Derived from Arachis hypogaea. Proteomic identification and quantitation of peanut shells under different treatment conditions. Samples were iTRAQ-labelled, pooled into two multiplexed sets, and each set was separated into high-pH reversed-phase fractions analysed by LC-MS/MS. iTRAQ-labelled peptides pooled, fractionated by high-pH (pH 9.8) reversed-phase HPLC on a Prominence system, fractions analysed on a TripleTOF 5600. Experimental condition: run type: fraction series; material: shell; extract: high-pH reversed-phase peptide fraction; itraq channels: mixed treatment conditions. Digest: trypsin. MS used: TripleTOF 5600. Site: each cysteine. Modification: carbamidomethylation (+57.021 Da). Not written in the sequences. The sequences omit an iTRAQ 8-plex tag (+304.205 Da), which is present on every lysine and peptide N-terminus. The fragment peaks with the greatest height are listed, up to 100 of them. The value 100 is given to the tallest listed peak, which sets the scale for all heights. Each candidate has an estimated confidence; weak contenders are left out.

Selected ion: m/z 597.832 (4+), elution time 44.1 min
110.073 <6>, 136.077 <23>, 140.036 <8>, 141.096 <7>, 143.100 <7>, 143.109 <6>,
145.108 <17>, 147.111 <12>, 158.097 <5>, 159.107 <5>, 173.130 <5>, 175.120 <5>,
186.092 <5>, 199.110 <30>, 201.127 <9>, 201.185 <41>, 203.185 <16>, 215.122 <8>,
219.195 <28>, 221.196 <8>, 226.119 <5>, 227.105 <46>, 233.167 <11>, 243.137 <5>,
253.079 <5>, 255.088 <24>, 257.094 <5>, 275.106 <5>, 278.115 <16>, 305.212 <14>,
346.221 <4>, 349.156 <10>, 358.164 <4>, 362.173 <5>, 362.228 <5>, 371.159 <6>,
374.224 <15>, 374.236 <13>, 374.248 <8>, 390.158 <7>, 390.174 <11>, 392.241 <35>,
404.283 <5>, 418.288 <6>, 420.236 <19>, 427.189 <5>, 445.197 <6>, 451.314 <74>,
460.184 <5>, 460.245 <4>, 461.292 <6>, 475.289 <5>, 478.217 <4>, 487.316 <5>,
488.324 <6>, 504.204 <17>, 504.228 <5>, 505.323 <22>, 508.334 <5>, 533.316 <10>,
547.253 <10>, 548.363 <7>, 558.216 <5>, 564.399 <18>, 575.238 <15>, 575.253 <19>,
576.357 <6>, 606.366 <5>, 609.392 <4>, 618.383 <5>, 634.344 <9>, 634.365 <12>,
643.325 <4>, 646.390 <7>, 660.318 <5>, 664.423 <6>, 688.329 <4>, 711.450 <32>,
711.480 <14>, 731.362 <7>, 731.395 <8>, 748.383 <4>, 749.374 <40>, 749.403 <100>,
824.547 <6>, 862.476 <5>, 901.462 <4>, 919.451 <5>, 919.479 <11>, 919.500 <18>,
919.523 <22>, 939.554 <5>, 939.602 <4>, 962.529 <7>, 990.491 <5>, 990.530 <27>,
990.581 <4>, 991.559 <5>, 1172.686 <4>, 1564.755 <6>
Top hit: SLEDLGAPEYNAIFLK
Posterior probability: 0.99
Other candidates: n/a
PTMs: only the fixed ones | Chemical formula: C96[13C]14H174N24[15N]2O32 | Calculated monoisotopic mass: 2387.3198 Da | Share of listed intensity explained: 35% | Backbone bonds with an ion: 11 of 15 | Measured neutral mass: 2387.299 Da | Order not shown by the fragments: P8-E9, Y10-A12, I13-F14
Annotation: 136.077 [imm(Y)], 226.119 [internal-GAP], 305.212 [cleaved tag], 392.241 [b1], 451.314 [y1], 487.316 [b2-H2O], 504.204 [internal-PEYN], 505.323 [b2], 564.399 [y2], 575.238 [internal-PEYNA], 606.366 [a3], 634.365 [b3], 688.329 [internal-PEYNAI], 731.395 [b4-H2O], 749.403 [b4], 824.547 [y4], 862.476 [b5], 919.500 [b6], 990.530 [b7], 1172.686 [y7], 1564.755 [b12]